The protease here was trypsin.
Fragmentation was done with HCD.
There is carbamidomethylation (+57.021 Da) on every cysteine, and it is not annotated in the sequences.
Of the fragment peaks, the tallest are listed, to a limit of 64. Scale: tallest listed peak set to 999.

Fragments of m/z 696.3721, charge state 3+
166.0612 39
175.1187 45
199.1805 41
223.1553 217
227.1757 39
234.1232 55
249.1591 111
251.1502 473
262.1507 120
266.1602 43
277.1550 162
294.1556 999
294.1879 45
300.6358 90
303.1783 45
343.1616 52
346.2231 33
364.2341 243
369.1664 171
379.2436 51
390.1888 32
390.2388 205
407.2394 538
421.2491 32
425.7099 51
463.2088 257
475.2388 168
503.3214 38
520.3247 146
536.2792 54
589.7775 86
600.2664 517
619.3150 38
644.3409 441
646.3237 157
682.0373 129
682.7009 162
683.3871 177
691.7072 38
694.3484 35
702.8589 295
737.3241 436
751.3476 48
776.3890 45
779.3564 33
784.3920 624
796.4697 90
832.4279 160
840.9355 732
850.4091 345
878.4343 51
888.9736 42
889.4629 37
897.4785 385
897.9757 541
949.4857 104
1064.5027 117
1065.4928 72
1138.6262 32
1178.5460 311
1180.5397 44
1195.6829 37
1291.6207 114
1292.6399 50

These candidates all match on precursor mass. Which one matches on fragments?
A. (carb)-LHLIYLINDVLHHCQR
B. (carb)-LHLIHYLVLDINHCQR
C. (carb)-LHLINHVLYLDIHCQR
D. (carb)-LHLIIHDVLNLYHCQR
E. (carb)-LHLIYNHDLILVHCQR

(carb)-LHLIYLINDVLHHCQR, option A. Per candidate, the matched b and y ions number 26 for A, 11 for B, 11 for C, 11 for D and 13 for E.

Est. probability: 99%
Explained peaks:
175.1187 → y1
303.1783 → y2
463.2088 → y3
600.2664 → y4
300.6358 → y4++
737.3241 → y5
369.1664 → y5++
850.4091 → y6
425.7099 → y6++
949.4857 → y7
475.2388 → y7++
1064.5027 → y8
1178.5460 → y9
589.7775 → y9++
1291.6207 → y10
646.3237 → y10++
702.8589 → y11++
784.3920 → y12++
840.9355 → y13++
897.4785 → y14++
644.3409 → y15+++
294.1556 → b2
407.2394 → b3
520.3247 → b4
683.3871 → b5
796.4697 → b6
1138.6262 → b9
694.3484 → y11-NH3++
832.4279 → y13-NH3++
266.1602 → a2
379.2436 → a3
199.1805 → int LI-CO
223.1553 → int HL-CO
227.1757 → int LI
249.1591 → int IY-CO
251.1502 → int HL
277.1550 → int IY
343.1616 → int IND
364.2341 → int HLI
390.2388 → int LIY
503.3214 → int LIYL
897.9757 → y14++ M+1